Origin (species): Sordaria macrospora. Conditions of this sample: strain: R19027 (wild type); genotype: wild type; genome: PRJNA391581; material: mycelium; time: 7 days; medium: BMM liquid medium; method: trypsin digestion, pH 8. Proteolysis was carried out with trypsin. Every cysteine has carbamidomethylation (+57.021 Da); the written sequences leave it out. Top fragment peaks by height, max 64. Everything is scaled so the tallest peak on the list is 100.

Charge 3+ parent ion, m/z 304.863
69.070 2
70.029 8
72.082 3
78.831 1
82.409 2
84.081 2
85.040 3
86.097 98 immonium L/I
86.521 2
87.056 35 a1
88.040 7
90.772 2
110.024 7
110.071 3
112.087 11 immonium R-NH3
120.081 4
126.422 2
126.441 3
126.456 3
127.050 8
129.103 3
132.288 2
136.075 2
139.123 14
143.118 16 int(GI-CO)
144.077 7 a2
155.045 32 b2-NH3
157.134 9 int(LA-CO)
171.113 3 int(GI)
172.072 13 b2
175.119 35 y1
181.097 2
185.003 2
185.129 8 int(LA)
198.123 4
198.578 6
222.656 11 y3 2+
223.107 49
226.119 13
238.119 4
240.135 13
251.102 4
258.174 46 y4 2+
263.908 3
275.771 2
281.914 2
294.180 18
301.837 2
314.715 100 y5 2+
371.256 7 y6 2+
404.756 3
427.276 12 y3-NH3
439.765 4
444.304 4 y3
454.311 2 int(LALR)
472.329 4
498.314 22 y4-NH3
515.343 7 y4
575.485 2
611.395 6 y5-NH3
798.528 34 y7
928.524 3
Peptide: NGILALRR
Probability: 0.99
Modifications: none; Molecular formula: C39H73N15O10; Matched intensity: 70%; Source protein: T-complex protein 1 subunit zeta (SMACR_06051, A0A8S8ZLC5); Position in protein: 309-316; Precursor neutral mass: 911.567 Da; Stretches of unproven order: L6-R7